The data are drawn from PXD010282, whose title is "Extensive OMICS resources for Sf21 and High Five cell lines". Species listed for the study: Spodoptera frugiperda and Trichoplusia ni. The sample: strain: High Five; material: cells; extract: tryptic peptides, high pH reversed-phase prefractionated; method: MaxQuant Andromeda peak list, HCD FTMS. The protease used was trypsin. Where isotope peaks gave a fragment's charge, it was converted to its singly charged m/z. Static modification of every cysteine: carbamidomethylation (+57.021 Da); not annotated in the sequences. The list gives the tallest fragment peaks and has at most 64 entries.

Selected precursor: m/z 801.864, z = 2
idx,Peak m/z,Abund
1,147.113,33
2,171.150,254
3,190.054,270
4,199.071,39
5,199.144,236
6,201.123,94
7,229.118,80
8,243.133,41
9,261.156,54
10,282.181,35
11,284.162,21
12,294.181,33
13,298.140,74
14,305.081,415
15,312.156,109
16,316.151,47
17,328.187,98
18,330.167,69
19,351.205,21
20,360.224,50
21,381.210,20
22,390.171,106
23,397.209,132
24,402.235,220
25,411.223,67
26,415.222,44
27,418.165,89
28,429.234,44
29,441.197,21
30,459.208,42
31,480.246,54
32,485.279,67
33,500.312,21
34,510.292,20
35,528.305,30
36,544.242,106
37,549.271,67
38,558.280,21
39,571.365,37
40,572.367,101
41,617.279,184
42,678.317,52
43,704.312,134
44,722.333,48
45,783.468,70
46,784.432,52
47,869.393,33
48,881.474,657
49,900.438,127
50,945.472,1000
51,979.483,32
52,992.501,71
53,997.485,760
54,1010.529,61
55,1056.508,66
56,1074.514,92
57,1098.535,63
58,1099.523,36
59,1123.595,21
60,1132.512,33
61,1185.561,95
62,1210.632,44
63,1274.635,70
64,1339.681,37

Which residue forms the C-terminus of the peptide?
It is lysine (K).

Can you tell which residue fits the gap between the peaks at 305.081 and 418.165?
A difference of 113.084 is observed; it matches leucine or isoleucine (L/I), residue mass 113.084.

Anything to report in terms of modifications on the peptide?
Yes, as follows: acetylation on the N-terminus and oxidation on M1.

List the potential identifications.
(+42.01)-M(+15.99)DLSTPPVSPEDEK - 99%

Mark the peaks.
147.113 y1 | 190.054 b1 | 284.162 int. PVS | 294.181 int. PPV | 298.140 int. DLS-H2O | 305.081 b2 | 316.151 int. DLS | 390.171 a3 | 418.165 b3 | 441.197 b4-CH4SO | 617.279 y5 | 704.312 y6 | 900.438 y8 | 979.483 y9-H2O | 997.485 y9 | 1098.535 y10 | 1185.561 y11

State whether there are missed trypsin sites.
None were missed.